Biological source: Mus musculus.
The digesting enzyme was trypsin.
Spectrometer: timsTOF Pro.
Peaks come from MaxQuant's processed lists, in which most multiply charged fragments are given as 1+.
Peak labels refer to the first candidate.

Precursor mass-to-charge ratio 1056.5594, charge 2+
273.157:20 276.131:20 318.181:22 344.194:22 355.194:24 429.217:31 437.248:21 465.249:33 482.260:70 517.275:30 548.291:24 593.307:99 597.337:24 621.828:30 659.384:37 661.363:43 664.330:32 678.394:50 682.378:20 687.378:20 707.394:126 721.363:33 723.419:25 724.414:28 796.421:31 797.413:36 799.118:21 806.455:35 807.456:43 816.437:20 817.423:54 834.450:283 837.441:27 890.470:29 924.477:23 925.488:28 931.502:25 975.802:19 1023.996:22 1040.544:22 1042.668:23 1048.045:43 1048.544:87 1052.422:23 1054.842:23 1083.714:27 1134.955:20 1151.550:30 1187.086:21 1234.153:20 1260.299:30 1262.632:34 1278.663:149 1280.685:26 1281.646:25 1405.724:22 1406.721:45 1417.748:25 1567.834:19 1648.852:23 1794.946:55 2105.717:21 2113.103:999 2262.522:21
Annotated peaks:
318.181: b3
465.249: b4
482.260: y4
517.275: int FQLQ
593.307: b5
682.378: y6
796.421: y7
806.455: a7
816.437: b7-H2O
817.423: b7-NH3
834.450: b7
924.477: y8
931.502: b8
1048.045: precursor-NH3(2+)
1048.544: precursor-NH3(2+)+i
1278.663: y12
1406.721: y13
1794.946: y16
Possible sequences:
#1 GFLFQLQPGSIQNSISFTK: 99%
Modifications: none | Error: -0.4 ppm | Observed mass: 2111.104 Da | Stretches of unproven order: G1-L3, G9-I11, S14-I15, S16-K19